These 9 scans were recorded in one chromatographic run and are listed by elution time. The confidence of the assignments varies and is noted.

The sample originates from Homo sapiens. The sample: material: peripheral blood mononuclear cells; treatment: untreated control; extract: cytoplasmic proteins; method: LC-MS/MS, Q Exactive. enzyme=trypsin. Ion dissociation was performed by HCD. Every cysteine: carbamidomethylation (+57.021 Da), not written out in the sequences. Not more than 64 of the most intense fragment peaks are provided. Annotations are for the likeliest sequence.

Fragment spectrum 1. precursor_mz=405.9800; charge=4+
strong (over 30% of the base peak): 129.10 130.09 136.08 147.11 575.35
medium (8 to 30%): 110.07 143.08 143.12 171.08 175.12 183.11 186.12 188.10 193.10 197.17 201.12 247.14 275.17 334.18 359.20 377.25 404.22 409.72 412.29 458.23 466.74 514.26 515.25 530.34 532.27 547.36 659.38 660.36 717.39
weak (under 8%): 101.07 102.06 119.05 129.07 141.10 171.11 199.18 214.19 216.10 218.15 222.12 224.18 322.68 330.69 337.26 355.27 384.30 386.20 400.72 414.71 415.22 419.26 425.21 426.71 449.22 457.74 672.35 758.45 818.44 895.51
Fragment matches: y_1 = 147.11, y_2 = 218.15, y_3 = 275.17, y_4 = 404.22, y_5 = 532.27, y_6 = 660.36, y_6 2+ = 330.69, y_7 = 717.39, y_7 2+ = 359.20, y_8 = 818.44, y_8 2+ = 409.72, b_3 = 355.27, b_4 = 412.29, b_5 = 575.35, y_1-H2O = 129.10, y_1-NH3 = 130.09, y_2-NH3 = 201.12, y_4-H2O = 386.20, y_5-H2O = 514.26, y_5-NH3 = 515.25, y_8-H2O 2+ = 400.72, y_9-H2O 2+ = 458.23, b_2-H2O = 224.18, b_3-H2O = 337.26, a_2 = 214.19, a_4 = 384.30, a_5 = 547.36, GA internal = 129.07, LG-CO internal = 143.12, LG internal = 171.11, GK internal = 186.12, LGY internal = 334.18, imm(Q) = 101.07, imm(E) = 102.06, imm(Y) = 136.08
Best hit: KILGYIN[Deamidated]TGKQEGAK, moderate or KILGYINTGKQEGAK via the M+1 peak, very weak

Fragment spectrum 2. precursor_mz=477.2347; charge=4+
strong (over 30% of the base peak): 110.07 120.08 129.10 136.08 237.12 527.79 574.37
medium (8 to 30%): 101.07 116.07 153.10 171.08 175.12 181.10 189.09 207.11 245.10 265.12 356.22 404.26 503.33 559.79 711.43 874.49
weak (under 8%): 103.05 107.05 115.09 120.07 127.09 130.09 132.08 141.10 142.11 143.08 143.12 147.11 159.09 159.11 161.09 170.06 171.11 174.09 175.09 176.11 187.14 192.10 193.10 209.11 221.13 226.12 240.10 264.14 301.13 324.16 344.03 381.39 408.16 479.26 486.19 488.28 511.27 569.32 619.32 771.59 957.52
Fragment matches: y_1 = 175.12, y_3 = 404.26, y_4 = 503.33, y_5 = 574.37, y_6 = 711.43, y_6 2+ = 356.22, y_7 = 874.49, y_8 2+ = 511.27, y_9 2+ = 559.79, b_2 = 265.12, y_8-CH4SO = 957.52, y_8-CH4SO 2+ = 479.26, y_9-CH4SO 2+ = 527.79, a_2 = 237.12, a_3 = 324.16, AV-CO internal = 143.12, ST-CO internal = 161.09, ST-H2O internal = 171.08, AV internal = 171.11, ST internal = 189.09, PM[Oxidation] internal = 245.10, YH internal = 301.13, imm(H) = 110.07, imm(F) = 120.08, imm(Y) = 136.08
Best hit: TYSTSFTPM[Oxidation]YHAVTKR, very strong

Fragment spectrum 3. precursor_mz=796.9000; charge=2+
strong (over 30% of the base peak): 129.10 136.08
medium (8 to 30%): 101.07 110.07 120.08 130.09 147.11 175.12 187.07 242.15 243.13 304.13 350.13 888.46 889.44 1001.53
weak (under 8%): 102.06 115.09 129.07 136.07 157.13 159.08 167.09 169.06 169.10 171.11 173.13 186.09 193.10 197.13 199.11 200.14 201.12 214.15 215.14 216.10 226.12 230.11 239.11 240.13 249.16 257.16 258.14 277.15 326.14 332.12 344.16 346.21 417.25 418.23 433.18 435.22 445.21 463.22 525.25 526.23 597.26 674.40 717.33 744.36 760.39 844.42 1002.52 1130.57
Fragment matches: y_1 = 147.11, y_3 = 346.21, y_4 = 417.25, y_7 = 760.39, y_9 = 888.46, y_10 = 1001.53, y_11 = 1130.57, b_2 = 187.07, b_3 = 350.13, b_4 = 463.22, y_1-H2O = 129.10, y_1-NH3 = 130.09, y_2-H2O = 257.16, y_2-NH3 = 258.14, b_2-H2O = 169.06, b_3-H2O = 332.12, b_4-H2O = 445.21, b_7-H2O = 744.36, a_1 = 102.06, a_2 = 159.08, a_4 = 435.22, GA internal = 129.07, IG internal = 171.11, AN internal = 186.09, LQ[Deamidated]-CO internal = 215.14, NT internal = 216.10, TQ internal = 230.11, IGA internal = 242.15, LQ[Deamidated] internal = 243.13, YL-CO internal = 249.16, YL internal = 277.15, NTQ-H2O internal = 326.14, NTQ internal = 344.16, imm(Q) = 101.07, imm(Y) = 136.08
Best hit: EGYLQ[Deamidated]IGANTQAAQK, strong

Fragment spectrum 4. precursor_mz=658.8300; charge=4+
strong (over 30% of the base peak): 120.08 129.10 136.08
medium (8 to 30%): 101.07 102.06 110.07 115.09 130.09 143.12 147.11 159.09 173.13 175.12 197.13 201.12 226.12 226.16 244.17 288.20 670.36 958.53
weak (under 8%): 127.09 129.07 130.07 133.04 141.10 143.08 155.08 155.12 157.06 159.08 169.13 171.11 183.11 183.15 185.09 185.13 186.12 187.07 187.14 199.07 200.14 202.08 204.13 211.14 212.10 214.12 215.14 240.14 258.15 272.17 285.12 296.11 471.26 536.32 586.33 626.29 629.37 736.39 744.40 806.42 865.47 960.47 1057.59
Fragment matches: y_1 = 147.11, y_2 = 244.17, y_5 = 629.37, y_6 = 744.40, y_8 = 958.53, y_9 = 1057.59, y_13 2+ = 736.39, b_2 = 143.08, b_5 = 471.26, y_1-H2O = 129.10, y_1-NH3 = 130.09, y_2-H2O = 226.16, b_3-H2O 2+ = 127.09, a_2 = 115.09, imm(E) = 102.06, imm(W) = 159.09
Best hit: AAKEAM[Oxidation]EDGEIDGNKVTLDWAKPK, strong

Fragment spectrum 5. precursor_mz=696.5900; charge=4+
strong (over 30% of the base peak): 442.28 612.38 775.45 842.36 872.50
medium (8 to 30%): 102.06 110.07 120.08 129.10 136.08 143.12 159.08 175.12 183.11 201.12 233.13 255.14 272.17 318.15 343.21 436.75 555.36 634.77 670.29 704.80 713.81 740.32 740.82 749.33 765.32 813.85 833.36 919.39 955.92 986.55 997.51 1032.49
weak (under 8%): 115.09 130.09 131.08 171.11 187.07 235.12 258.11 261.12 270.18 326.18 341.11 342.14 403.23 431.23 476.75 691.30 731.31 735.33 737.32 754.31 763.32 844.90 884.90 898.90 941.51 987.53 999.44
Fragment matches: y_1 = 175.12, y_2 = 272.17, y_3 = 343.21, y_4 = 442.28, y_5 = 555.36, y_6 = 612.38, y_7 = 775.45, y_8 = 872.50, y_8 2+ = 436.75, y_9 = 986.55, b_2 = 159.08, b_9 = 765.32, b_11 = 999.44, b_14 2+ = 634.77, b_15 2+ = 670.29, b_16 2+ = 713.81, b_17 2+ = 749.33, b_18 2+ = 813.85, b_19 2+ = 842.36, b_20 2+ = 898.90, b_21 2+ = 955.92, y_2-NH3 = 255.14, y_3-NH3 = 326.18, b_5-H2O = 342.14, b_16-H2O 2+ = 704.80, b_17-H2O 2+ = 740.32, b_17-NH3 2+ = 740.82, b_19-H2O 2+ = 833.36, a_2 = 131.08, GL-CO internal = 143.12, GL internal = 171.11, DA internal = 187.07, PY-CO internal = 233.13, HP internal = 235.12, AEG internal = 258.11, PY internal = 261.12, GLV internal = 270.18, PYG internal = 318.15, PYGL internal = 431.23, imm(E) = 102.06, imm(H) = 110.07, imm(Y) = 136.08
Best hit: TGSGGPGNHPHGPDASAEGLNPYGLVAPR via the M+1 peak, strong

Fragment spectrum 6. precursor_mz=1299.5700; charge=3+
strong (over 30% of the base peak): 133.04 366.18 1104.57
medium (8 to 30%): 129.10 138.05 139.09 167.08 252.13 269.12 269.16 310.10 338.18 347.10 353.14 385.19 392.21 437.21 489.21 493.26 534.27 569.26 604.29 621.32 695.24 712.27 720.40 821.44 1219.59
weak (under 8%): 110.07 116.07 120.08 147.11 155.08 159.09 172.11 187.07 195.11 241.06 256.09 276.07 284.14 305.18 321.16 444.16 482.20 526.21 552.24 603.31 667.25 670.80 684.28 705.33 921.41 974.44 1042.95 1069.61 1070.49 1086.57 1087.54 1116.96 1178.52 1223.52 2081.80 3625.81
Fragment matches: y_1 = 147.11, y_3 = 305.18, y_4 = 392.21, y_5 = 493.26, y_6 = 621.32, y_7 = 720.40, y_8 = 821.44, y_10 = 1104.57, y_11 = 1219.59, y_19 2+ = 1070.49, b_2 = 187.07, b_3 = 347.10, b_4 = 444.16, b_7 = 712.27, y_1-H2O = 129.10, y_6-H2O = 603.31, y_6-NH3 = 604.29, y_10-H2O = 1086.57, y_10-NH3 = 1087.54, b_7-NH3 = 695.24, a_7 = 684.28, PG internal = 155.08, PP internal = 195.11, PPG internal = 252.13, PGN internal = 269.12, DC internal = 276.07, PW internal = 284.14, PPGN internal = 366.18, PWT internal = 385.19, PGNPA internal = 437.21, PPGNPA internal = 534.27, imm(H) = 110.07, imm(F) = 120.08, imm(C(cam)) = 133.04, imm(W) = 159.09
Best hit: ADCPPGNPAPTSNHGPDATEAEEDFVDPWTVQTSSAK via the M+1 peak, moderate or ADCPPGNPAPTSN[Deamidated]HGPDATEAEEDFVDPWTVQTSSAK, very weak

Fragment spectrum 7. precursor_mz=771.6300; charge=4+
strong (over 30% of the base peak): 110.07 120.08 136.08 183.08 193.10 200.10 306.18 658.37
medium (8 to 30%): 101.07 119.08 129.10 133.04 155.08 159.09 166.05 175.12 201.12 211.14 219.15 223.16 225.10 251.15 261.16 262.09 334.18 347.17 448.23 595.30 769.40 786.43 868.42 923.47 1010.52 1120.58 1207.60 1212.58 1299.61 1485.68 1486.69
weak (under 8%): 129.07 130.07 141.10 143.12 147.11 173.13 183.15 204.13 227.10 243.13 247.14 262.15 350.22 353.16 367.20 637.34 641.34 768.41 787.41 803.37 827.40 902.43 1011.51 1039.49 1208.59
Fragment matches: y_1 = 175.12, y_2 = 262.15, y_3 = 448.23, y_5 = 658.37, y_6 = 786.43, y_8 = 1010.52, y_10 = 1212.58, y_11 = 1299.61, y_12 = 1485.68, y_14 2+ = 868.42, b_2 = 200.10, b_3 = 347.17, y_5-NH3 = 641.34, y_6-NH3 = 769.40, b_2-NH3 = 183.08, VT-CO internal = 173.13, PL-CO internal = 183.15, VT internal = 201.12, PL internal = 211.14, FV-CO internal = 219.15, HL-CO internal = 223.16, SH internal = 225.10, FV internal = 247.14, HL internal = 251.15, TC internal = 262.09, LVH internal = 350.22, SHQ internal = 353.16, imm(Q) = 101.07, imm(H) = 110.07, imm(F) = 120.08, imm(C(cam)) = 133.04, imm(W) = 159.09, y_12 iso1 = 1486.69
Best hit: AQFVTCGQDKLVHLWSSDSHQPLWSR via the M+1 peak, strong

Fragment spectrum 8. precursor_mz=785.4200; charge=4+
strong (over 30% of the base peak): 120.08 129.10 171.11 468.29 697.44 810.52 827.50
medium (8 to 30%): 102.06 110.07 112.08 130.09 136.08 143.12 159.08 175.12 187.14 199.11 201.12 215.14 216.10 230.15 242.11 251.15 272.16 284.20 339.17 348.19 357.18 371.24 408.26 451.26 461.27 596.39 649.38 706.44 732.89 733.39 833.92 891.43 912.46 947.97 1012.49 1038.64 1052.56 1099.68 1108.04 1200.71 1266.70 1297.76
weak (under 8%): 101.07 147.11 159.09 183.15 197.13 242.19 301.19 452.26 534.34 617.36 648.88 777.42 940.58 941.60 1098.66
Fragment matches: y_1 = 175.12, y_3 = 371.24, y_4 = 468.29, y_5 = 596.39, y_6 = 697.44, y_7 = 810.52, y_9 = 1038.64, b_2 = 171.11, b_3 = 284.20, b_5 = 534.34, b_7 = 777.42, b_9 = 1052.56, b_11 = 1266.70, b_16 2+ = 912.46, b_19 2+ = 1108.04, y_4-NH3 = 451.26, y_11-H2O 2+ = 648.88, a_2 = 143.12, TL-CO internal = 187.14, PV internal = 197.13, TL internal = 215.14, TK internal = 230.15, LK internal = 242.19, LH internal = 251.15, imm(Q) = 101.07, imm(E) = 102.06, imm(H) = 110.07, imm(F) = 120.08, y_11-H2O 2+ iso1 = 649.38
Best hit: IGILHENFQTLKAEDNFEDIITKPPVR via the M+1 peak, strong
Probable co-eluting peptide: GLTPTGTLPLGVLSGGK [z=2] - y_1 = 147.11, b_3 = 272.16, y_4 = 348.19, y_5 = 461.27, y_7 = 617.36, y_9 = 827.50, y_10 = 940.58

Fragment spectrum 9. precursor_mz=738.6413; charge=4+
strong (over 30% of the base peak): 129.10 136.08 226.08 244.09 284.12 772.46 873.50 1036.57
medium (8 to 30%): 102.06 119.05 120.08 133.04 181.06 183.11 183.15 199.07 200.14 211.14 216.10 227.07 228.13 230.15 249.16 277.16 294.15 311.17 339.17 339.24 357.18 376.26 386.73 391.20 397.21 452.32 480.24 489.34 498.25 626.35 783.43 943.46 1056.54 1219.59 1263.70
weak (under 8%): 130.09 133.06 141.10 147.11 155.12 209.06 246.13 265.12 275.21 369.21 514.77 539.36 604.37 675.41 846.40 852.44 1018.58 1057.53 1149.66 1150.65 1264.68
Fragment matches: y_1 = 147.11, y_2 = 275.21, y_3 = 376.26, y_4 = 489.34, y_5 = 604.37, y_6 = 675.41, y_7 = 772.46, y_7 2+ = 386.73, y_8 = 873.50, y_9 = 1036.57, y_10 = 1149.66, y_11 = 1263.70, b_2 = 244.09, b_3 = 357.18, y_1-H2O = 129.10, y_1-NH3 = 130.09, b_2-H2O = 226.08, b_2-NH3 = 227.07, b_3-H2O = 339.17, a_1 = 102.06, a_2 = 216.10, IP-CO internal = 183.15, NI-CO internal = 200.14, IP internal = 211.14, NI internal = 228.13, TK internal = 230.15, LY-CO internal = 249.16, YT internal = 265.12, LY internal = 277.16, PAD internal = 284.12, PLK internal = 339.24, YLN internal = 391.20, PADL internal = 397.21, IPLK internal = 452.32, PADLT internal = 498.25, PLKLS internal = 539.36, PADLTK internal = 626.35, imm(C(cam)) = 133.04, imm(Y) = 136.08
Best hit: ENIPLKLSEDCLYLNIYTPADLTKK, very strong